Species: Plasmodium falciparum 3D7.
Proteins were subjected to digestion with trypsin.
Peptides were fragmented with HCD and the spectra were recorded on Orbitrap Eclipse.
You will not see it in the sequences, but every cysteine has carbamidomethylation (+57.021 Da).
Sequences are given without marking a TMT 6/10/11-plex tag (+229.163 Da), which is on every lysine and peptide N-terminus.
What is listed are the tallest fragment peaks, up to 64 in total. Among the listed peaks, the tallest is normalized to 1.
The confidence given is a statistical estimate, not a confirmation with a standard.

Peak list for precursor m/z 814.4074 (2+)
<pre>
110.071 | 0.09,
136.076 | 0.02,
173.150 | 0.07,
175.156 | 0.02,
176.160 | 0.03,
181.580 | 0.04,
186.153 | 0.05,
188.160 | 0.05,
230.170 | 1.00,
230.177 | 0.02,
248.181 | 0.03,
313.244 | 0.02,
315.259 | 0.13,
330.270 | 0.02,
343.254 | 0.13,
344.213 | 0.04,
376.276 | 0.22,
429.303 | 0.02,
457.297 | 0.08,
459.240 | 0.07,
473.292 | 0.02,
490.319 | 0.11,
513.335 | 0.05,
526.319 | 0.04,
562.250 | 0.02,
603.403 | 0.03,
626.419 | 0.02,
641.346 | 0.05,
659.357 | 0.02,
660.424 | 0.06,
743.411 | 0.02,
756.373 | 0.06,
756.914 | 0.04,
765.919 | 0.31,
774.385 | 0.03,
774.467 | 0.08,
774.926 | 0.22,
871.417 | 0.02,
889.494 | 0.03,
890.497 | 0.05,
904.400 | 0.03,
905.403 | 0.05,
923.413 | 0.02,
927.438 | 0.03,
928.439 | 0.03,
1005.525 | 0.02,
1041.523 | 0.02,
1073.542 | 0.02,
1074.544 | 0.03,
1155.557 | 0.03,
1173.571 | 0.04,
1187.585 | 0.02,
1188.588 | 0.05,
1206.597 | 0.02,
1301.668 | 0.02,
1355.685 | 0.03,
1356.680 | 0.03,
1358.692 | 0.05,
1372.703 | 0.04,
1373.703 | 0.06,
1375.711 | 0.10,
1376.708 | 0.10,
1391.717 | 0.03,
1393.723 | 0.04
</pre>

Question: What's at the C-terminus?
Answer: K = lysine.

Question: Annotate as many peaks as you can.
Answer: 376.276 y1 +K, 490.319 y2 +N, 603.403 y3 +I, 660.424 y4 +G, 774.467 y5 +N, 889.494 y6 +D, 343.254 b1 +I, 457.297 b2 +N, 473.292 y2-NH3, 1073.542 y8-H3PO4, 1187.585 y9-H3PO4, 526.319 b3-H3PO4, 641.346 b4-H3PO4, 756.373 b5-H3PO4, 927.438 b7-H3PO4, 315.259 a1, 429.303 a2, 230.170 whole tag, 928.439 b7-H3PO4 13C

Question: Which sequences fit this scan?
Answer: {"INS(+79.97)DDNGINK": "very strong, 99%"}

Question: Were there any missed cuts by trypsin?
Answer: None were missed.